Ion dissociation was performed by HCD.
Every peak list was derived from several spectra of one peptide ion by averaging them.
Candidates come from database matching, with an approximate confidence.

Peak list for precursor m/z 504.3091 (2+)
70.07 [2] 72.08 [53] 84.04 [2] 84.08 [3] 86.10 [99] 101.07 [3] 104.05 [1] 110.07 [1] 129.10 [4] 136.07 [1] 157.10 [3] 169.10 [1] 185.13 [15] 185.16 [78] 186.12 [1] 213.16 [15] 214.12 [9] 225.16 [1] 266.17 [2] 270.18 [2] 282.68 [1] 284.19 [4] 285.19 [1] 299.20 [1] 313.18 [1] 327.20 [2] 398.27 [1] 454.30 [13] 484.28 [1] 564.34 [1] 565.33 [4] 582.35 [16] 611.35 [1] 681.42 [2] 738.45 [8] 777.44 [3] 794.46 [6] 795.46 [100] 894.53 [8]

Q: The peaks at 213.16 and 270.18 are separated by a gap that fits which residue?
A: It works out to 57.02, which fits glycine (G) (residue mass 57.02).

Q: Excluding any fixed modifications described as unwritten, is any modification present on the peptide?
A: No, nothing to report.

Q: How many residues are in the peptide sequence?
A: Peptide length = 9 residues.

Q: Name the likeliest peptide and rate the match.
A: LVGRAVQHK
Confidence in the match: 0.98

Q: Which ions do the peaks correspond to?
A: 795.46 = y7+, 86.10 = imm L/I, 185.16 = a2+, 72.08 = imm V, 582.35 = y5+, 213.16 = b2+, 894.53 = y8+, 738.45 = y6+, 129.10 = y1-H2O+, 565.33 = y5-NH3+, 101.07 = imm Q, 157.10 = internal VG, 84.08 = imm K-NH3, 84.04 = imm Q-NH3, 270.18 = b3+, 110.07 = imm H

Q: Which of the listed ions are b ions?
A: b2 and b3.

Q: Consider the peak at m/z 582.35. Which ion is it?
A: At m/z 582.35: y5+, corresponding to the last 5 residues (AVQHK), charge 1+.